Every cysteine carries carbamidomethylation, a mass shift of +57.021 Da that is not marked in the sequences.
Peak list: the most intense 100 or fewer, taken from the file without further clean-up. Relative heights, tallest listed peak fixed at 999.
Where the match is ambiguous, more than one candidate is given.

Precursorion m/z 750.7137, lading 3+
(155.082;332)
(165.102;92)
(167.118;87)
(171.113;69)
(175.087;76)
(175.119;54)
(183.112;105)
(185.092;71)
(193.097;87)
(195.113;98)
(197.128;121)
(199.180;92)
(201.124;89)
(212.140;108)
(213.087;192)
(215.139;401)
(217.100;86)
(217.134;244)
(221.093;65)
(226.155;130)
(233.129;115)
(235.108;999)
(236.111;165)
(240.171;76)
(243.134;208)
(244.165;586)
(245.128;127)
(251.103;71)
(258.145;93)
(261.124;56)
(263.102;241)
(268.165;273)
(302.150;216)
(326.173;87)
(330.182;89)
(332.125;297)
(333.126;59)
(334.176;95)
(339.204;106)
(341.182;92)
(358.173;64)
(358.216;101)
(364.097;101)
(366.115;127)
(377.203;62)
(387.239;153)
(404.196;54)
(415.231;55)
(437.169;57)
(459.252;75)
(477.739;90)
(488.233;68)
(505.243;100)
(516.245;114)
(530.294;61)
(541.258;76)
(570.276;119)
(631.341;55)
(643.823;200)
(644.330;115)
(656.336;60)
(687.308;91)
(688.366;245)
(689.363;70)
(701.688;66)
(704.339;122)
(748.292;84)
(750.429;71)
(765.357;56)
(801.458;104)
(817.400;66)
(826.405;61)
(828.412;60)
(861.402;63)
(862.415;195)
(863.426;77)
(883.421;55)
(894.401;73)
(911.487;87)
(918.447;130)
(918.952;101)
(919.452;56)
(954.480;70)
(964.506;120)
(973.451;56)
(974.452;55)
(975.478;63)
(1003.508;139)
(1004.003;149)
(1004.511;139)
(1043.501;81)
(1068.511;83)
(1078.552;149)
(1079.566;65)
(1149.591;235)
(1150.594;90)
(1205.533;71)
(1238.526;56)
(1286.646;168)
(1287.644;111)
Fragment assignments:
| m/z | ion |
|---|---|
| 244.165 | y2+ +PK |
| 459.252 | y4+ +TN |
| 530.294 | y5+ +A |
| 631.341 | y6+ +T |
| 688.366 | y7+ +G |
| 801.458 | y8+ +L |
| 964.506 | y9+ +Y |
| 1078.552 | y10+ +N |
| 1149.591 | y11+ +A |
| 1286.646 | y12+ +H |
| 918.447 | y17++ |
| 1003.508 | y19++ +GL |
| 701.688 | y20+++ +P |
| 245.128 | b2+ +FP |
| 302.150 | b3+ +G |
| 415.231 | b4+ +L |
| 643.823 | b12++ |
| 226.155 | y2-H2O+ |
| 341.182 | y3-NH3+ |
| 1043.501 | b20-H2O++ |
| 217.134 | a2+ |
| 387.239 | a4+ |
| 268.165 | internal PGL |
| 334.176 | internal YLG |
| 339.204 | internal PGLA |
| 437.169 | internal ASDY |
| 541.258 | internal PGLASD |
| 644.330 | b12++ 13C |
| 689.363 | y7+ 13C |
| 918.952 | y17++ 13C |
| 919.452 | y17++ 13C2 |
| 1004.003 | y19++ 13C |
| 1004.511 | y19++ 13C2 |
| 1150.594 | y11+ 13C |
| 1287.644 | y12+ 13C |
Rank 1: FPGLASDYIHANYLGTATNPK - 99%
Mods: none
Chemical formula: C103H152N26O31
Calculated monoisotopic mass: 2249.1117 Da
Precursor error: +3.4 ppm
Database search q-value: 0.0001
Protein: Protein-tyrosine phosphatase (CELE_F47B3.1, O01555)
Residues: 114-134
Observed mass: 2249.119 Da
Order taken from the database: A5-I9, T18-N19, P20-K21

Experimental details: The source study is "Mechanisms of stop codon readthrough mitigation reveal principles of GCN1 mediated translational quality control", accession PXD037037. Species listed for the study: Caenorhabditis elegans and Homo sapiens. Cleavage enzyme: trypsin. Run on Q Exactive HF, fragmented with HCD.